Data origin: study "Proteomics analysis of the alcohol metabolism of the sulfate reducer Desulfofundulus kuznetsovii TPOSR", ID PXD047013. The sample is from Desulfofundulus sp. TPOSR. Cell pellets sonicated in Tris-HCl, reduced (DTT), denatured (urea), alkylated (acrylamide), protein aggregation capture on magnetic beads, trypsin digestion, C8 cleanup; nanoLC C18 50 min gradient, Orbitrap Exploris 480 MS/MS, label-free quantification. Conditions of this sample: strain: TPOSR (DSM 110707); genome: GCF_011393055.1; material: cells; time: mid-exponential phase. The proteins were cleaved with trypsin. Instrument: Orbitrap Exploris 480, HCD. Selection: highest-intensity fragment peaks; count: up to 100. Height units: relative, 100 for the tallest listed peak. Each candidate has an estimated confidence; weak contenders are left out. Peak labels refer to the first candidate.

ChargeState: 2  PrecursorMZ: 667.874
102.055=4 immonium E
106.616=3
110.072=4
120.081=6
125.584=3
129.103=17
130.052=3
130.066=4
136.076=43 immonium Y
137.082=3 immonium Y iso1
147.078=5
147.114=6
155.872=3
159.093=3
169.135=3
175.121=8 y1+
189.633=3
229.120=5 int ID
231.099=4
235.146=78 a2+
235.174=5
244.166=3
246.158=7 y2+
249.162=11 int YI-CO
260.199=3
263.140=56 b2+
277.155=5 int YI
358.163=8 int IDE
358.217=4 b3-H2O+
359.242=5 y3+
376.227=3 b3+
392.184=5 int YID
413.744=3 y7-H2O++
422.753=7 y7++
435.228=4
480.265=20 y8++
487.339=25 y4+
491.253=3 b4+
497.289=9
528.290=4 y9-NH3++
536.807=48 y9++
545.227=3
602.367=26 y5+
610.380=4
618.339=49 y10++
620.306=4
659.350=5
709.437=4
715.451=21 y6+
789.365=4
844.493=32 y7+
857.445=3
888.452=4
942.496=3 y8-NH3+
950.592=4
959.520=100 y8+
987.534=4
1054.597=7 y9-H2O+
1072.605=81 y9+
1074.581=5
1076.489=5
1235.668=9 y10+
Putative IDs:
- VYIDEIDKIAR, 99%
Mods: none
Backbone bonds with an ion: 10 of 10
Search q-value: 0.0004
Neutral mass: 1333.733 Da
Specificity: one end was not made by the enzyme
Order not fixed by the main ion series: none